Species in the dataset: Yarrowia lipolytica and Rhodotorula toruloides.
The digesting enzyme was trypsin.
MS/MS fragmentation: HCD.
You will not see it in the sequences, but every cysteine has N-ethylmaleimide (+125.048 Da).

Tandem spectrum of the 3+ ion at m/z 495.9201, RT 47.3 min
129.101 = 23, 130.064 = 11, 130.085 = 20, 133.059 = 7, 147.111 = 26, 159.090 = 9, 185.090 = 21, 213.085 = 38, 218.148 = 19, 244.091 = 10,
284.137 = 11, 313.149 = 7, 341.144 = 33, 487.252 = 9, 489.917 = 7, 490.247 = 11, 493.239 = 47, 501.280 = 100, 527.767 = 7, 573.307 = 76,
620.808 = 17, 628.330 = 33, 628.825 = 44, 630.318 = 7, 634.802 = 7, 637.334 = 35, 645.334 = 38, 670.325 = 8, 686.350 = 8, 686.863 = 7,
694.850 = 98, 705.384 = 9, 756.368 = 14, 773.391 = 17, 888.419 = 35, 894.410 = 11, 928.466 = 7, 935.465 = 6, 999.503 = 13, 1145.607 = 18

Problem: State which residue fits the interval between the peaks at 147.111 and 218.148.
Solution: Subtraction gives 71.037, which matches the residue mass of alanine (A) (71.037).

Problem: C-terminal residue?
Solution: Lysine, i.e. K.

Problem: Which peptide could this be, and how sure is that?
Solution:
1) PDQPLYRDPWAK | very strong, 99%

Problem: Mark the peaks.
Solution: [(147.111, "y1 +K"), (218.148, "y2 +A"), (501.280, "y4 +PW"), (935.465, "y7 +YRD"), (1145.607, "y9 +PL"), (573.307, "y9(2+)"), (637.334, "y10(2+) +Q"), (694.850, "y11(2+) +D"), (213.085, "b2 +PD"), (341.144, "b3 +Q"), (493.239, "b8(2+)"), (634.802, "b10(2+) +PW"), (670.325, "b11(2+) +A"), (129.101, "y1-H2O"), (130.085, "y1-NH3"), (628.330, "y10-H2O(2+)"), (628.825, "y10-NH3(2+)"), (185.090, "a2"), (313.149, "a3"), (489.917, "parent-H2O(3+)"), (490.247, "parent-NH3(3+)"), (244.091, "int(DQ)"), (284.137, "int(PW)"), (645.334, "int(PLYRD)"), (159.090, "imm. W")]

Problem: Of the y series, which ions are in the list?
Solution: y1, y2, y4, y7, y9, y10 and y11.

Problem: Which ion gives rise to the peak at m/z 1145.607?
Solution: m/z 1145.607 is assigned as y9, that is, the last 9 residues (PLYRDPWAK), charge 1+.